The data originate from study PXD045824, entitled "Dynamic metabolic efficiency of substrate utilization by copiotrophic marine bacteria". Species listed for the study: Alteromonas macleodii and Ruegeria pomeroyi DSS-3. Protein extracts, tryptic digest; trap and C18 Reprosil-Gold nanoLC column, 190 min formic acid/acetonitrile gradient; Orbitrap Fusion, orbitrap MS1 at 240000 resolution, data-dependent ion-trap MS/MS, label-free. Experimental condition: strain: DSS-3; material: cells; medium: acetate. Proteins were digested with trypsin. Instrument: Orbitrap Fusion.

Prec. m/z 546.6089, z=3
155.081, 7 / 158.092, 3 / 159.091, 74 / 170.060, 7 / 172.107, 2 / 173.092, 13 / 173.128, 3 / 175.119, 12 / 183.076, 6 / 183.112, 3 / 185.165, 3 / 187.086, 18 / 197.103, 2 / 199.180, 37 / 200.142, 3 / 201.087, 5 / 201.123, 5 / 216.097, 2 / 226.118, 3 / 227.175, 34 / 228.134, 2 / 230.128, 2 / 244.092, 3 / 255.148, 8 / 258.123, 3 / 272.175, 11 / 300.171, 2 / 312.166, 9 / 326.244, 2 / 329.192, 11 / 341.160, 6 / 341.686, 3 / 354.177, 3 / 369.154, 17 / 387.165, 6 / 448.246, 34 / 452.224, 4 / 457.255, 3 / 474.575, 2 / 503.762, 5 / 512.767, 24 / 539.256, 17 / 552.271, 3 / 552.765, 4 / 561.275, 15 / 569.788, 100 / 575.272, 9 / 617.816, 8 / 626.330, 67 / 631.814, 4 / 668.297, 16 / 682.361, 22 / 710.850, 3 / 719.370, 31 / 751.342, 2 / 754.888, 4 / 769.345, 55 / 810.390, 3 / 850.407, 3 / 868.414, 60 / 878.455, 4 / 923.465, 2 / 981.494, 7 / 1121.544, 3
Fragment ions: 569.79 [y10^2]; 159.09 [Imm-W]; 626.33 [y11^2]; 448.25 [y8^2]; 719.37 [y12^2]; 512.77 [y9^2]; 682.36 [y6]; 369.15 [b3-H2O]; 561.28 [y10-NH3^2]; 173.09 [a2]; 175.12 [y1]; 329.19 [y3]; 272.18 [internal-WL-CO]; 312.17 [y3-NH3]; 617.82 [y11-NH3^2]; 155.08 [internal-PG]; 183.08 [b2-H2O]; 387.17 [b3]; 503.76 [y9-H2O^2]; 201.09 [b2]; 878.46 [y8-NH3]; 754.89 [y13^2]; 244.09 [internal-NE]; 341.69 [y6^2]; 226.12 [internal-PQ]; 710.85 [y12-NH3^2]; 258.12 [internal-AW]; 354.18 [internal-PQQ]; 158.09 [y1-NH3]; 1121.54 [y10-NH3]; 457.26 [y4]; 300.17 [internal-WL]; 228.13 [internal-LN]; 230.13 [internal-AW-CO]; 216.10 [internal-NE-CO]
Possible peptides:
* EAWLNEGRPQQPGR	secure
Theoretical neutral mass: 1636.8070 Da | Share of listed intensity explained: 62% | Backbone bonds with an ion: 10 of 13 | Protein match: Cobaltochelatase subunit CobT (SPO2855, Q5LPJ3) | Species: Ruegeria pomeroyi | Residues whose order the peaks leave open: G7-R8, P9-Q10, P12-G13